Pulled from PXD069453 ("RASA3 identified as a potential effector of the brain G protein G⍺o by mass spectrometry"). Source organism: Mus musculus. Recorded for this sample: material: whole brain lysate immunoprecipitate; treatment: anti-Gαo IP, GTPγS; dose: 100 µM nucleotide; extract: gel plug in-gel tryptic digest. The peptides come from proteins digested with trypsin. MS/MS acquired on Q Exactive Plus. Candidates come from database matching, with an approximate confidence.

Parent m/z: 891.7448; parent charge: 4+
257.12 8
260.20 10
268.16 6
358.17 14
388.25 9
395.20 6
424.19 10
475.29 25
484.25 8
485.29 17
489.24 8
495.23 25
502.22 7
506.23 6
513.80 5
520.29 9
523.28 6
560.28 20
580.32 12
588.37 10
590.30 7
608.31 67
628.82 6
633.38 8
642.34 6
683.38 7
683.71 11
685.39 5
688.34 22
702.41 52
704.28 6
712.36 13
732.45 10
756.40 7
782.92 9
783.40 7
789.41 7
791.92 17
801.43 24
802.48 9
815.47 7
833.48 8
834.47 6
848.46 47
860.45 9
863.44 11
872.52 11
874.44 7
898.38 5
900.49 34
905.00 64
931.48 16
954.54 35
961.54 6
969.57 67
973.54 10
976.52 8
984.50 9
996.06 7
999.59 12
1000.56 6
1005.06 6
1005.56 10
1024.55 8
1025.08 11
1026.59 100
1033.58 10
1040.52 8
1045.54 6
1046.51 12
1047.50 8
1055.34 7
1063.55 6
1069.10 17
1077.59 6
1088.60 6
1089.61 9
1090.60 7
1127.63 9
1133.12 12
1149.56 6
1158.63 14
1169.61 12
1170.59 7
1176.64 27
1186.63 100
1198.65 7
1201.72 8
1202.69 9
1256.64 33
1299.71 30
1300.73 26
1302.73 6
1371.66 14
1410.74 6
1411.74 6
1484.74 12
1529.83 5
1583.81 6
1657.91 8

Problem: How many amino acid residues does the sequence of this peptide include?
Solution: The peptide is 36 residues long.

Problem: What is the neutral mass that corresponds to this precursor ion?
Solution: Computed: 3562.950 Da. Method: (m/z − 1.00728) × 4.

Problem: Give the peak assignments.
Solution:
- y2, 260.20
- y3, 388.25
- y4, 475.29
- y5, 588.37
- y6, 702.41
- y8, 872.52
- y9, 969.57
- y9(2+), 485.29
- y10, 1026.59
- y10(2+), 513.80
- y11, 1186.63
- y12, 1299.71
- y21(2+), 1077.59
- y24(3+), 834.47
- b5, 424.19
- b6, 495.23
- b7, 608.31
- b10, 863.44
- b11, 976.52
- b12, 1063.55
- b13, 1176.64
- b15, 1410.74
- b16(2+), 756.40
- b17(2+), 791.92
- b18(2+), 848.46
- b19(2+), 905.00
- b20(2+), 954.54
- b21(2+), 1005.06
- b22(2+), 1033.58
- b23(2+), 1069.10
- b24(2+), 1133.12
- y6-17, 685.39
- y11-17, 1169.61
- b7-18, 590.30
- b12-18, 1045.54
- b12-18(2+), 523.28
- b13-18, 1158.63
- b17-18(2+), 782.92
- b21-18(2+), 996.06
- a7, 580.32
- internal-GAQ, 257.12
- internal-PAV, 268.16
- internal-TGAQ, 358.17
- internal-PHTAI, 520.29
- b21(2+) iso1, 1005.56
- b15 iso1, 1411.74

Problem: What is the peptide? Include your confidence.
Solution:
#1 GAASHALPSALSIPHTAILVTGAQLC(cam)GPAVNLSQIK (90%)